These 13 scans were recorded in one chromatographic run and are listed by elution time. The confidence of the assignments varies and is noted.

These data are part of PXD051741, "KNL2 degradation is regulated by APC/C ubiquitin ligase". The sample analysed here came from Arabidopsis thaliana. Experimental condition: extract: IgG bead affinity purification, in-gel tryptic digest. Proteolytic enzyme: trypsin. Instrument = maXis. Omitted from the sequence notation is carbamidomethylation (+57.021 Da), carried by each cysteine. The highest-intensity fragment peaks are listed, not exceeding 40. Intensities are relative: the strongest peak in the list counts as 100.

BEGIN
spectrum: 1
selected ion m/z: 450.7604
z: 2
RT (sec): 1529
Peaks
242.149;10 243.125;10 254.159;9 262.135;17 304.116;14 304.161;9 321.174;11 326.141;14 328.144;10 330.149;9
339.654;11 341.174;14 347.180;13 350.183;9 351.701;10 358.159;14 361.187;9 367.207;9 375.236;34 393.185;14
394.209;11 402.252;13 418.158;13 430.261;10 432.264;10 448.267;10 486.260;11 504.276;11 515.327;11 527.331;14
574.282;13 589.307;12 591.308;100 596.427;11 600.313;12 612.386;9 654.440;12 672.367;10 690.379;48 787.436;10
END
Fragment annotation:
  375.24 y3
  504.28 y4
  591.31 y5
  690.38 y6
  787.44 y7
  486.26 y4-H2O
  574.28 y5-NH3
  672.37 y6-H2O
  304.12 internal-SES
Suggested sequence: IPVSESIR (95%)
Neutral mass: 899.506 Da

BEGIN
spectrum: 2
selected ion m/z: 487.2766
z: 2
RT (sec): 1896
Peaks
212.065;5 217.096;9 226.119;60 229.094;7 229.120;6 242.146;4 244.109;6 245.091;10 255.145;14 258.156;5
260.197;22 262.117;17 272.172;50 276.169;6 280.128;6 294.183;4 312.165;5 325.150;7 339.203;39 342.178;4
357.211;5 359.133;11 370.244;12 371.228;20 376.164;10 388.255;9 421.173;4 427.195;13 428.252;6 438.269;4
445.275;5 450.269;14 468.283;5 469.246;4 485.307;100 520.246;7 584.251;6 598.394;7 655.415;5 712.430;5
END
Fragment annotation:
  260.20 y2
  388.26 y3
  485.31 y4
  598.39 y5
  712.43 y6
  262.12 b2
  376.16 b3
  370.24 y3-H2O
  371.23 y3-NH3
  468.28 y4-NH3
  244.11 b2-H2O
  245.09 b2-NH3
  359.13 b3-NH3
  226.12 internal-PQ
  229.09 internal-NN
  339.20 internal-IPQ
  342.18 internal-NNI
Suggested sequence: FNNIPQIK (90%)
Neutral mass: 972.539 Da

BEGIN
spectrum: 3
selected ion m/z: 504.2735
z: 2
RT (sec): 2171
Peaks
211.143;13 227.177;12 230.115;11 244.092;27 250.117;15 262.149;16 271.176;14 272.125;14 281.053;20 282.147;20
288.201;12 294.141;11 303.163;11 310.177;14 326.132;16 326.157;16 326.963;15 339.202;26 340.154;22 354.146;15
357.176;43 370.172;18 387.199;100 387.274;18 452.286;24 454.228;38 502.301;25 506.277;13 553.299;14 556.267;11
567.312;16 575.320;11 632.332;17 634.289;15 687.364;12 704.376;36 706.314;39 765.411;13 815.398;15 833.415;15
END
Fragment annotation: no assignments
Suggested sequence: none found
Neutral mass: 1006.532 Da

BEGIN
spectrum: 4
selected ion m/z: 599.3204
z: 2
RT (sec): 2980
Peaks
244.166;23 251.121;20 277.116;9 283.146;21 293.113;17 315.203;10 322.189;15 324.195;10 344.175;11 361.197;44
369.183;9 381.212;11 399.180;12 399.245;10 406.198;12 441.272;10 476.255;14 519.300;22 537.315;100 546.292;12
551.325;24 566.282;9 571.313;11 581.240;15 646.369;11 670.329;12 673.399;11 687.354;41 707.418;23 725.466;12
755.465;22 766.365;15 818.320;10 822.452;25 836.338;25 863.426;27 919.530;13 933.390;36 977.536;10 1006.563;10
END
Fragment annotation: no assignments
Suggested sequence: no reliable match
Neutral mass: 1196.626 Da

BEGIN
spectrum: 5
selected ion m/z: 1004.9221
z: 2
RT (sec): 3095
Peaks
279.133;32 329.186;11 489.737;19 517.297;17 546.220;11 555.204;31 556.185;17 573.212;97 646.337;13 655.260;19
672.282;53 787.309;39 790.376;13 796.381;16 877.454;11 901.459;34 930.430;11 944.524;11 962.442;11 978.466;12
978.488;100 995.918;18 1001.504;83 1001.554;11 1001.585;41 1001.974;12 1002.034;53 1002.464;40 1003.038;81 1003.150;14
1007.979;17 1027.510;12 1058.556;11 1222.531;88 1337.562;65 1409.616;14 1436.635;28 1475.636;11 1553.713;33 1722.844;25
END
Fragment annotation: no assignments
Suggested sequence: no confident match
Neutral mass: 2007.830 Da

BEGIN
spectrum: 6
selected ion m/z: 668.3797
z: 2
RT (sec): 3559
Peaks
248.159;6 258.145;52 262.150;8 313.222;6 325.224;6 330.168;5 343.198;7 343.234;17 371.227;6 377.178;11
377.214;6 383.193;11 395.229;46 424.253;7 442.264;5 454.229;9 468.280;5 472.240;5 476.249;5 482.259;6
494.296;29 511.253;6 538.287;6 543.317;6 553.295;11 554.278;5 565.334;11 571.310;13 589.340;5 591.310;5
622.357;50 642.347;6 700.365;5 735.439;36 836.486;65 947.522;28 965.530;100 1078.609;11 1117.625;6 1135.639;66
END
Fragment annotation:
  248.16 y2
  836.49 y7
  965.53 y8
  371.23 b3
  571.31 b5
  947.52 y8-H2O
  482.26 b4-H2O
  553.30 b5-H2O
  554.28 b5-NH3
  700.37 b6-H2O
  343.23 a3
  543.32 a5
  442.26 internal-LKEA
  476.25 internal-KEAF
Suggested sequence: ELKEAFKELTK (85%)
Neutral mass: 1334.745 Da

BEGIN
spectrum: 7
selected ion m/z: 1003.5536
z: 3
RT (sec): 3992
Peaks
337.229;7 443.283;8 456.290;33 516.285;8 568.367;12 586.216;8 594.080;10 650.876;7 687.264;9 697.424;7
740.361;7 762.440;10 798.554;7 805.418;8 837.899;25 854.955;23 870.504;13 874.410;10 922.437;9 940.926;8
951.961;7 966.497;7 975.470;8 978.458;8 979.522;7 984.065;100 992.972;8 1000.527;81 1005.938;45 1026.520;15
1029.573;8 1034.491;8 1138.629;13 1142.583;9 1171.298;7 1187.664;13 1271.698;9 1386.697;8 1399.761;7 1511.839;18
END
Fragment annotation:
  762.44 y8
  1187.66 y12
  650.88 y13++
  805.42 b15++
  854.96 b16++
Suggested sequence: LSSLTSLDLSENHIVVLPNTIGGLSSLTK (60%)
Neutral mass: 3007.639 Da

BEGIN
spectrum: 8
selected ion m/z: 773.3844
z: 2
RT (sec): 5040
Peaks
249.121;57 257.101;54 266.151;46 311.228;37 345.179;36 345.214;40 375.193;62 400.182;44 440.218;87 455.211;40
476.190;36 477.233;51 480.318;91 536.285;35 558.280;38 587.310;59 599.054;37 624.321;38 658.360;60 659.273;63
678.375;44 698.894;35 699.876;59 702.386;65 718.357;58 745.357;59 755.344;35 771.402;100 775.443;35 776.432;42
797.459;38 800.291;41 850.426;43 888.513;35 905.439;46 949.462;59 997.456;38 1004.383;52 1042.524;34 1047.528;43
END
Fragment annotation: no assignments
Suggested sequence: not identified
Neutral mass: 1544.754 Da

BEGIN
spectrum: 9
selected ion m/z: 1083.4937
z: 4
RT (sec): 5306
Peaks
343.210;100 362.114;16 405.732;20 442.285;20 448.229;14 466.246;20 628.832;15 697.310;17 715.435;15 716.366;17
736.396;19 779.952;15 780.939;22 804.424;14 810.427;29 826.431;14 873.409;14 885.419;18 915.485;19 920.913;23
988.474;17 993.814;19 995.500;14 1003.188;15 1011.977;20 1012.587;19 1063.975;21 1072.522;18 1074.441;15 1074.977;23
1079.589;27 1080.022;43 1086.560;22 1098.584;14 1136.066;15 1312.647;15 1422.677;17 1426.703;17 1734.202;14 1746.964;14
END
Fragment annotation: no assignments
Suggested sequence: no confident match
Neutral mass: 4329.946 Da

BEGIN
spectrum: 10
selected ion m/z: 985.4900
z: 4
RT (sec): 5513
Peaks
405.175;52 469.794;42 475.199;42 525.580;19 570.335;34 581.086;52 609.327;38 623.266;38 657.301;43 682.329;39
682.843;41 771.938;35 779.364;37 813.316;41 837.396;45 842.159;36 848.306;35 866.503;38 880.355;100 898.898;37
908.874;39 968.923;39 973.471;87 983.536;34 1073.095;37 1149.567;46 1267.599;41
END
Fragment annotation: no assignments
Suggested sequence: no confident match
Neutral mass: 3937.931 Da

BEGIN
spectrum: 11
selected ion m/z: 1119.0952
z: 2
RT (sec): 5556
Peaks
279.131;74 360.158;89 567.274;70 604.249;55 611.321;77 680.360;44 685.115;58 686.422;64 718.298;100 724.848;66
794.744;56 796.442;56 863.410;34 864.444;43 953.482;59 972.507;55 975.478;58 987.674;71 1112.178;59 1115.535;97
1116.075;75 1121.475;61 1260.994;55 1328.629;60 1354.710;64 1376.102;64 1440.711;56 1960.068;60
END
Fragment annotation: no assignments
Suggested sequence: not identified
Neutral mass: 2236.176 Da

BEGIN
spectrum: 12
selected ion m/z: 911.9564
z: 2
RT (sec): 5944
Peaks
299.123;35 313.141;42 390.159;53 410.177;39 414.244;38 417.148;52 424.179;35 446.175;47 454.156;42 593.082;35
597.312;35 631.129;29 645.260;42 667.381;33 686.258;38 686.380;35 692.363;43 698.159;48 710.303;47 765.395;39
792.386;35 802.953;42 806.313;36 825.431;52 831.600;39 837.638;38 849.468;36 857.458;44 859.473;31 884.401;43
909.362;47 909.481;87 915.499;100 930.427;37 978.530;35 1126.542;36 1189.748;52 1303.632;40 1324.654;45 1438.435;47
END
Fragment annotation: no assignments
Suggested sequence: unknown
Neutral mass: 1821.898 Da

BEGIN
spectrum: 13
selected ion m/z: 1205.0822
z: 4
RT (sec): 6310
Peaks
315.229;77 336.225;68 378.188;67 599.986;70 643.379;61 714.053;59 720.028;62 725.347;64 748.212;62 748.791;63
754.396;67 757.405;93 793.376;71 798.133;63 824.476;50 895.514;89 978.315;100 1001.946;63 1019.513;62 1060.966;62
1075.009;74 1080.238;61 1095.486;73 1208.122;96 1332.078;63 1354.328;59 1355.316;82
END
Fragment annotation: no assignments
Suggested sequence: no reliable match
Neutral mass: 4816.300 Da